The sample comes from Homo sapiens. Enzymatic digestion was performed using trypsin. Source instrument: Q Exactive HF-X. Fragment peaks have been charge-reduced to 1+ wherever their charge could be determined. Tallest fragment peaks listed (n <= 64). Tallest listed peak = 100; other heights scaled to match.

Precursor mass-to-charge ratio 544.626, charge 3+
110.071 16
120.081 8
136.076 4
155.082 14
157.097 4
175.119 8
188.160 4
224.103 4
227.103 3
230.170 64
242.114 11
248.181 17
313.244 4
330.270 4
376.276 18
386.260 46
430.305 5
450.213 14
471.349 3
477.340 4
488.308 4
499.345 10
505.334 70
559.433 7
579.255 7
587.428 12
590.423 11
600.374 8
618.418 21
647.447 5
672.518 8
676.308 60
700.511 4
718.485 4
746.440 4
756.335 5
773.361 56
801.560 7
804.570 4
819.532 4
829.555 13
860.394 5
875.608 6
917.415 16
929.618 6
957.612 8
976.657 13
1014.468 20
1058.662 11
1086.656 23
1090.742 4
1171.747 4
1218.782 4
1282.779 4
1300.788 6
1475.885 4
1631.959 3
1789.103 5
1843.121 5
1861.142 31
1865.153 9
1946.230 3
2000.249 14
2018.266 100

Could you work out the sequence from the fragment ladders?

The precursor's neutral mass is 1630.856 Da, given m/z 544.626 and charge 3+.

Here is the y series, read from the C-terminus and starting from water plus a proton (19.018):
y1 175.119: +156.101 = R
y ion 450.213: +275.094 = a mass that would fit M(+15.99) + Q
y ion 579.255: +129.042 = E
y ion 676.308: +97.053 = P
y ion 773.361: +97.053 = P
y ion 860.394: +87.033 = S
y ion 917.415: +57.021 = G
y ion 1014.468: +97.053 = P
From the last y ion to the whole peptide (MH+): 617.40 = a gap, left open

Series: b; read from: N-terminus; start: a proton (1.007):
b2 505.334: +504.327 = a mass that would fit F + K(+229.16)
b3 618.418: +113.084 = L/I

Result: [504.327]LPGSPPE[275.094]R, incomplete where a mass is shown. I and L are not distinguished.

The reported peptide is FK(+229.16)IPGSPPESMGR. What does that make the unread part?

- FK(+229.16): calculated 504.326, observed 504.327
- SMG: calculated 275.094, observed 275.094
Calculated mass 1630.870 Da; observed 1630.856 Da.

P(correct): 90%
What each peak is:
175.12  y1+
450.21  y4+
579.26  y5+
676.31  y6+
773.36  y7+
860.39  y8+
917.42  y9+
1014.47  y10+
505.33  b2+
618.42  b3+
756.34  y7-NH3+
488.31  b2-NH3+
477.34  a2+
590.42  a3+
224.10  int. PGS-H2O
242.11  int. PGS
120.08  Imm-F
230.17  cleaved tag